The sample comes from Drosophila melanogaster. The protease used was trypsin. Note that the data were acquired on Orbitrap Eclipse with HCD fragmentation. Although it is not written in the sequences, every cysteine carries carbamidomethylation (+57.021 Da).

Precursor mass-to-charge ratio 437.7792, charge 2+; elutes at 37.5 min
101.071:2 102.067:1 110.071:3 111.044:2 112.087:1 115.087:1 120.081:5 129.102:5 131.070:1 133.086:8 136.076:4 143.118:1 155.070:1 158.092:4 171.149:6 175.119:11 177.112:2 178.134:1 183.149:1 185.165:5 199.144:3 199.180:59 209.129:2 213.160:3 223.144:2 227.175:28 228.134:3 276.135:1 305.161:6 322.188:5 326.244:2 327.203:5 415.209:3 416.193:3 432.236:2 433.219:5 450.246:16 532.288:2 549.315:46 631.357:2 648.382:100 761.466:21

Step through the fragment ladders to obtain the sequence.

Charge 2+ and m/z 437.7792 put the neutral mass of the precursor at 873.544 Da.

In the y series, reading runs from the C-terminus and begins at water plus a proton (19.018):
y1 175.119: +156.101 = R
y2 322.188: +147.069 = F
y3 450.246: +128.058 = Q
y4 549.315: +99.069 = V
y5 648.382: +99.067 = V
y6 761.466: +113.084 = L/I
Remainder from the last y ion to MH+: 113.09 = L/I

Stepping through the b ions from the N-terminus, beginning from a proton (1.007):
b2 227.175: +226.168 = maybe L/I + L/I
b3 326.244: +99.069 = V

LLVVQFR is the matched peptide, and its calculated mass is 873.544 Da. The mass differences alone cannot distinguish L from I.

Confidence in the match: 99%
Labelled peaks:
m/z 101.071: imm(Q)
m/z 112.087: imm(R-NH3)
m/z 120.081: imm(F)
m/z 158.092: y(1)-NH3
m/z 171.149: int(VV-CO)
m/z 175.119: y(1)
m/z 185.165: int(LV-CO)
m/z 199.144: int(VV)
m/z 199.180: a(2)
m/z 213.160: int(LV)
m/z 227.175: b(2)
m/z 228.134: int(VQ)
m/z 276.135: int(QF)
m/z 305.161: y(2)-NH3
m/z 322.188: y(2)
m/z 326.244: b(3)
m/z 327.203: int(VVQ)
m/z 432.236: y(3)-H2O
m/z 433.219: y(3)-NH3
m/z 450.246: y(3)
m/z 532.288: y(4)-NH3
m/z 549.315: y(4)
m/z 631.357: y(5)-NH3
m/z 648.382: y(5)
m/z 761.466: y(6)